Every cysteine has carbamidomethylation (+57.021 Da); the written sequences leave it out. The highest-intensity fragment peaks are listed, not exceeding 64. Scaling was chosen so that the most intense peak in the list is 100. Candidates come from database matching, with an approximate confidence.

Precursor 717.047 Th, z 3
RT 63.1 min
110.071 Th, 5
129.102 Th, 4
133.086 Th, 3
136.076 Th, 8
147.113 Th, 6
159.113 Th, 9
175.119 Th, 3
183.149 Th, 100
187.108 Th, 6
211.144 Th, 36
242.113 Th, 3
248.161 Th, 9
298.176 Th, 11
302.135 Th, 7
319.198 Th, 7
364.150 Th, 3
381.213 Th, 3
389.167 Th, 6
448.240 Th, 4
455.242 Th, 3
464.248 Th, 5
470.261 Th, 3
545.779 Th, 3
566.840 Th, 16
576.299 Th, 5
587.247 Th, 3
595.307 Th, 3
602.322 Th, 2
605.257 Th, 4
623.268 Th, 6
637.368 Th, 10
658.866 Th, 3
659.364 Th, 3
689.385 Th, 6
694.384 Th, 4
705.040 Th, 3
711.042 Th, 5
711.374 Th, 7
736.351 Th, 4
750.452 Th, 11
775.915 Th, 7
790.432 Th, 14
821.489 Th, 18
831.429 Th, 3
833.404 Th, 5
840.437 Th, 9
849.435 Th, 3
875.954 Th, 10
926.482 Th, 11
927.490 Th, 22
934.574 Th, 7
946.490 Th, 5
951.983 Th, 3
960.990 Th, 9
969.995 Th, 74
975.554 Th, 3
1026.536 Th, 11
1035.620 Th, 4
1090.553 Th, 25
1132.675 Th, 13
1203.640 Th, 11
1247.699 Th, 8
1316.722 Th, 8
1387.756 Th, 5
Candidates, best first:
1. PISTAEYALLYHTLQEATK 99%
Monoisotopic mass: 2148.1103 Da | Intensity explained: 78% | Bonds covered: 18 of 18 | Source protein: Diamine oxidase [copper-containing] (AOC1, P19801) | Location: 142-160 | Order not shown by the fragments: none
Ions assigned: 110.071 (H immonium), 129.102 (y1-H2O), 136.076 (Y immonium), 147.113 (y1), 183.149 (a2), 211.144 (b2), 248.161 (y2), 298.176 (b3), 302.135 (TAE internal), 319.198 (y3), 364.150 (AEY internal), 381.213 (b4-H2O), 389.167 (STAE internal), 448.240 (y4), 455.242 (y8-H2O++), 464.248 (y8++), 470.261 (b5), 545.779 (y9++), 576.299 (y5), 602.322 (y10++), 658.866 (y11++), 659.364 (y11++ iso1), 689.385 (y6), 694.384 (y12++), 711.042 (parent-H2O+++), 711.374 (parent-NH3+++), 775.915 (y13++), 790.432 (y7), 831.429 (y14-H2O++), 833.404 (b8), 840.437 (y14++), 875.954 (y15++), 926.482 (y16++), 927.490 (y8), 946.490 (b9), 960.990 (y17-H2O++), 969.995 (y17++), 1026.536 (y18++), 1090.553 (y9), 1203.640 (y10), 1316.722 (y11), 1387.756 (y12)

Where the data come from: Organism: Homo sapiens. Proteolysis: trypsin. Fragmentation was carried out by HCD.